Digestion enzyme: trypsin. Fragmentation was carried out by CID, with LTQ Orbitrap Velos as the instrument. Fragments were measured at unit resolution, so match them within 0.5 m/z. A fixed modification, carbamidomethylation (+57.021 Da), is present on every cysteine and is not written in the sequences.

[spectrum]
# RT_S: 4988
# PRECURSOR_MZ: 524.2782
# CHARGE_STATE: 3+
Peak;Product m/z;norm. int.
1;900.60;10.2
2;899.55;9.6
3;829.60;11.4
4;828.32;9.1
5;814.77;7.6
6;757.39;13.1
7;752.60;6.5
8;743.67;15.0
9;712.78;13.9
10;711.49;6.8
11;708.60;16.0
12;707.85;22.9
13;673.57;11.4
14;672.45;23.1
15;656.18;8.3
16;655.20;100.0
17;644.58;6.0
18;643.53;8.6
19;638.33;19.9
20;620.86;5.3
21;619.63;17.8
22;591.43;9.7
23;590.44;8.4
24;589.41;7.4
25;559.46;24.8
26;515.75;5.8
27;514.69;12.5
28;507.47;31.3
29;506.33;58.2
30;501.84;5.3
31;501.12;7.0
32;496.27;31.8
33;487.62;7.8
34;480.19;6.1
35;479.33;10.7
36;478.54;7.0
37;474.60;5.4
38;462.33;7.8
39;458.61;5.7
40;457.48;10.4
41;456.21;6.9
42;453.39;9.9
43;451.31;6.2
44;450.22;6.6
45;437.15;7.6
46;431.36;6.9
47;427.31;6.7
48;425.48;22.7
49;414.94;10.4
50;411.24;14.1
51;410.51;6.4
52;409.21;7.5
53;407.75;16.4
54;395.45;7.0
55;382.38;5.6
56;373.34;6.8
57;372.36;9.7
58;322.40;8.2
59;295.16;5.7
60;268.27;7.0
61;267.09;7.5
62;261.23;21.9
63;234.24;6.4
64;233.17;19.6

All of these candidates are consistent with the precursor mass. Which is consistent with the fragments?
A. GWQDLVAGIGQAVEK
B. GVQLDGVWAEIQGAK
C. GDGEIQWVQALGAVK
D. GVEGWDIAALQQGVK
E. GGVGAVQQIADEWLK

D, that is, GVEGWDIAALQQGVK. Matching b and y ions: 4 for A, 5 for B, 2 for C, 13 for D and 2 for E.

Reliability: high, 99%
Annotation: 372.36 (y7(2+)), 407.75 (y8(2+)), 414.94 (b8(2+)), 431.36 (y4), 506.33 (b10(2+)), 559.46 (y5), 643.53 (y12(2+)), 672.45 (y6), 673.57 (y6 13C), 707.85 (y13(2+)), 743.67 (y7), 757.39 (b7 or y14(2+)), 828.32 (b8), 899.55 (b9)